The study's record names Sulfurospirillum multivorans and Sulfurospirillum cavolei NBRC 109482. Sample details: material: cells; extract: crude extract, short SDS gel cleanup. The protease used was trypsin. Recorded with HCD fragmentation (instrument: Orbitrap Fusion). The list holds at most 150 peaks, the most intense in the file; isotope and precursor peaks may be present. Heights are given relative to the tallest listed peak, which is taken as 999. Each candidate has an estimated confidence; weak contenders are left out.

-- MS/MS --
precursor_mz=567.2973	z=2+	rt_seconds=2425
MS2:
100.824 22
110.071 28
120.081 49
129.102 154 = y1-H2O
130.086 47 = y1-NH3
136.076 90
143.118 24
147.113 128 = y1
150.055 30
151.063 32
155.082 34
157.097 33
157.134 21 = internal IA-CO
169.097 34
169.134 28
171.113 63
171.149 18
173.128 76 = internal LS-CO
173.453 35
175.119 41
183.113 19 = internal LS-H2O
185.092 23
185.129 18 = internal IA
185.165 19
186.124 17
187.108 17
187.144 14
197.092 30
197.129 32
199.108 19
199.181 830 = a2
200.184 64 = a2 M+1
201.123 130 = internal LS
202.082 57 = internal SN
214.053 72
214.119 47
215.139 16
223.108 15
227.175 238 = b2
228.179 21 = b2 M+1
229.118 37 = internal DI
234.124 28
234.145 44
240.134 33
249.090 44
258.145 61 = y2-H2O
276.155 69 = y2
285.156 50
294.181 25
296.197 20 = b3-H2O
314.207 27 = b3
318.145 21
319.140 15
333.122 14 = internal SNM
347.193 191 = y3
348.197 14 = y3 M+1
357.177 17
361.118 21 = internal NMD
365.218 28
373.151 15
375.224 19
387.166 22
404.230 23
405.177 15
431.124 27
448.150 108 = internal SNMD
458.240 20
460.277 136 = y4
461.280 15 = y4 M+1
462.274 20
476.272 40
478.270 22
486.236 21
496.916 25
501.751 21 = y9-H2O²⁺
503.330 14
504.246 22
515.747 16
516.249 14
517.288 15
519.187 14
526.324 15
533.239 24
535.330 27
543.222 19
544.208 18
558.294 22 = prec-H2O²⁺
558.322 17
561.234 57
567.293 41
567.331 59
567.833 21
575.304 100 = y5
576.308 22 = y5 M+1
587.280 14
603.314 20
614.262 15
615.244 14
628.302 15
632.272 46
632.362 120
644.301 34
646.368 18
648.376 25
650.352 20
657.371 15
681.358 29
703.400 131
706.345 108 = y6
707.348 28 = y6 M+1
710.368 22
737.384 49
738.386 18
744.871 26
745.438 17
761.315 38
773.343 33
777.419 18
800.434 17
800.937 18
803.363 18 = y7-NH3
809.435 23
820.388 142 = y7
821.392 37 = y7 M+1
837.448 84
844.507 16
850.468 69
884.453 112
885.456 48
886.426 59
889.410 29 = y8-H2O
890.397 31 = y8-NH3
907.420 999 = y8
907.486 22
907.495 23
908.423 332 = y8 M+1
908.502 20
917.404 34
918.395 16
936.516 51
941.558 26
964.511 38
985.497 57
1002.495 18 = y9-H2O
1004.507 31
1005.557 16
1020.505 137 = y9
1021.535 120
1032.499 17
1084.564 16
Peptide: LLSNMDIAEK
Probability correct: 99%
Modifications: none; Calculated monoisotopic mass: 1132.5798 Da; Explained intensity: 56%; Bonds covered: 9 of 9; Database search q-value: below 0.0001; Observed mass: 1132.580 Da